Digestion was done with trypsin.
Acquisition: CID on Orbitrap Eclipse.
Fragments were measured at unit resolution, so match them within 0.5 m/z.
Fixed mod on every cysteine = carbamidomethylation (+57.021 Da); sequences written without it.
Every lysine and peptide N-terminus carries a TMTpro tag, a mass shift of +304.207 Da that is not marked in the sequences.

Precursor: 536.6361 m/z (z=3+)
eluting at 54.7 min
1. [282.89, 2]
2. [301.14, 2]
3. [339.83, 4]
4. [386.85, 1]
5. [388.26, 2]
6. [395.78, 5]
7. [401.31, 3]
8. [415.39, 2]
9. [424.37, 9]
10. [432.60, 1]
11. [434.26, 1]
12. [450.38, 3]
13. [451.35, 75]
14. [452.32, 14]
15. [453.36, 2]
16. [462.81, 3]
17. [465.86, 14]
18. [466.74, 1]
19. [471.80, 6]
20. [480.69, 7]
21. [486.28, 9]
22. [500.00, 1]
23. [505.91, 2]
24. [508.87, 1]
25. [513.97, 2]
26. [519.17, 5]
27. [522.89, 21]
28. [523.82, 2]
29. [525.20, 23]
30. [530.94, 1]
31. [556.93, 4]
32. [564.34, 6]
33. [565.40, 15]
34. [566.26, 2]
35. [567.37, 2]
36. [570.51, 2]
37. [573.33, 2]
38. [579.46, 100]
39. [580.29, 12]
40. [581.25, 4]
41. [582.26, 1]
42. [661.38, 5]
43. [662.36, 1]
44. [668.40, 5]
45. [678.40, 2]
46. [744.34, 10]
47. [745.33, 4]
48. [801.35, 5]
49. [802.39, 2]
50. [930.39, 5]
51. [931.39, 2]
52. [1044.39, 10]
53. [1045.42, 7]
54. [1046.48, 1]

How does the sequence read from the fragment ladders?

The neutral mass calculated from the precursor m/z 536.6361 and charge 3+ is 1606.886 Da.

Starting from water plus a proton (19.018), the y series reads from the C-terminus:
y1 451.35: +432.33 = K(+304.21)
y2 564.34: +112.99 = L/I
y3 678.40: +114.06 = N
How far from the last y ion to MH+? 929.49 = a stretch of undetermined residues

b ladder as read from the N-terminus, with a proton (1.007) as the base:
b? 744.34: +743.33 = a stretch of undetermined residues
b? 801.35: +57.01 = G
b? 930.39: +129.04 = E
b? 1044.39: +114.00 = N
Spacing between the final b ion and MH+ minus water: 545.49 = a gap that fits K(+304.21) + L/I (order open)

These steps get as far as <743.33>GENLK, leaving the gaps open. Each L may be isoleucine.

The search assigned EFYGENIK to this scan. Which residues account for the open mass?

743.33 Da is [+304.2071]-EFY, whose residues add up to 743.381.
Total: 1606.885 Da calculated, 1606.886 Da from the precursor.

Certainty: 99%
Assigned peaks: y1 451.35 | y2 564.34 | y3 678.40 | y3 2+ 339.83 | b3 744.34 | b4 801.35 | b4 2+ 401.31 | b5 930.39 | b5 2+ 465.86 | b6 1044.39 | b6 2+ 522.89 | b7 2+ 579.46 | y3-NH3 661.38 | y1 13C 452.32 | y3-NH3 13C 662.36 | b3 13C 745.33 | b4 13C 802.39 | b5 13C 931.39 | b6 13C 1045.42